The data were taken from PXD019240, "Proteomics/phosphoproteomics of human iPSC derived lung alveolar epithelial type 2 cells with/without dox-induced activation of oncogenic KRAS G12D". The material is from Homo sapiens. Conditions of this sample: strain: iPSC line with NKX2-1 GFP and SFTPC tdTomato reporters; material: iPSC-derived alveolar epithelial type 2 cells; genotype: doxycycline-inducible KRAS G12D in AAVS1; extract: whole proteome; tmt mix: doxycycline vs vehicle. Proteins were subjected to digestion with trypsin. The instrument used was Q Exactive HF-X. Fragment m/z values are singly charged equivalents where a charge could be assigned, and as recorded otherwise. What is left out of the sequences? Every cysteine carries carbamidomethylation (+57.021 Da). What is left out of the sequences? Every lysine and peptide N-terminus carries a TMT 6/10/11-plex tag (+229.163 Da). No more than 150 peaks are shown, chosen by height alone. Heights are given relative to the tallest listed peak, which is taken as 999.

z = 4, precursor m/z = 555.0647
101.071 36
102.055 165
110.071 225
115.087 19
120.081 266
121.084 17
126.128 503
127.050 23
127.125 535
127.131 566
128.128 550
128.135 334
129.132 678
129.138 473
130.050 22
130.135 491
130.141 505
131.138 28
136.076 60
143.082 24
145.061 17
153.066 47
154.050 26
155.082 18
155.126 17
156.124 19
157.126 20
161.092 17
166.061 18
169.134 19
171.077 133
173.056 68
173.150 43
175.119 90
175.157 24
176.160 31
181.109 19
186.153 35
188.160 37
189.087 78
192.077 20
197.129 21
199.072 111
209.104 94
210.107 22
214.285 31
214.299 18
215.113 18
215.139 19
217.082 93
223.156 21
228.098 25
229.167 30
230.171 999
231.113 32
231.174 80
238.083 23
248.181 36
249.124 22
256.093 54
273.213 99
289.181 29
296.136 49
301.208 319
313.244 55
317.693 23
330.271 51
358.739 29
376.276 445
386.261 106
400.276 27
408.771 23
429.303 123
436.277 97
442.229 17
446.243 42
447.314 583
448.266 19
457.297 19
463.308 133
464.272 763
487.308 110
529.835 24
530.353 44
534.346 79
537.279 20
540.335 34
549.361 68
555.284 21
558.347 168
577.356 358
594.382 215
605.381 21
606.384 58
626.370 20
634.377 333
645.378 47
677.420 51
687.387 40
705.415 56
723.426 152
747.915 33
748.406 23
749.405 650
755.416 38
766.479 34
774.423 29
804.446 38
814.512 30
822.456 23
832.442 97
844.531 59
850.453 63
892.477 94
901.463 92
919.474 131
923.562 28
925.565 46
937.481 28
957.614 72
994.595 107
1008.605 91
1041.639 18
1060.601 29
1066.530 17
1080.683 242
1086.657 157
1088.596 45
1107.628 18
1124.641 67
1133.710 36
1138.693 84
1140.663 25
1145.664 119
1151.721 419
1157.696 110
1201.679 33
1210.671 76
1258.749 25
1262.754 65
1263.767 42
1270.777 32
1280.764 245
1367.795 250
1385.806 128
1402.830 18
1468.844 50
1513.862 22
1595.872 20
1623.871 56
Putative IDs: {"AYLGDTSEAKEFAK": "99%"}
Modified residues: only the fixed ones | Chemical formula: C92[13C]12H164N19[15N]3O30 | Calculated mass: 2216.2297 Da | Precursor error: -0.0 ppm | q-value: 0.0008 | Neutral mass: 2216.230 Da | Stretches of unproven order: none
Identified fragments:
102.055  imm. E
120.081  imm. F
121.084  imm. F isotope
126.128  tag reporter
127.125  tag reporter
127.131  tag reporter
128.128  tag reporter
128.135  tag reporter
129.132  tag reporter
129.138  tag reporter
130.135  tag reporter
130.141  tag reporter
131.138  tag reporter
136.076  imm. Y
145.061  internal-GD-CO
161.092  internal-TS-CO
171.077  internal-TS-H2O
173.056  internal-GD
189.087  internal-TS
199.072  internal-DT-H2O
217.082  internal-DT
230.171  whole tag
231.174  whole tag isotope
273.213  a1
289.181  y3-NH3++
301.208  b1
376.276  y1
429.303  y2-H2O
436.277  a2
447.314  y2
464.272  b2
487.308  internal-KE
540.335  internal-EAK-H2O
549.361  a3
558.347  internal-EAK
577.356  b3
594.382  y3
606.384  a4
634.377  b4
645.378  internal-SEAK
687.387  internal-EAKE
705.415  y4-H2O
723.426  y4
747.915  b10++
749.405  b5
822.456  a6
832.442  b6-H2O
850.453  b6
919.474  b7-H2O
937.481  b7
1066.530  b8
1080.683  y5
1133.710  y6-H2O
1151.721  y6
1262.754  y7-H2O
1263.767  y7-H2O isotope
1280.764  y7
1367.795  y8
1468.844  y9
1595.872  a11
1623.871  b11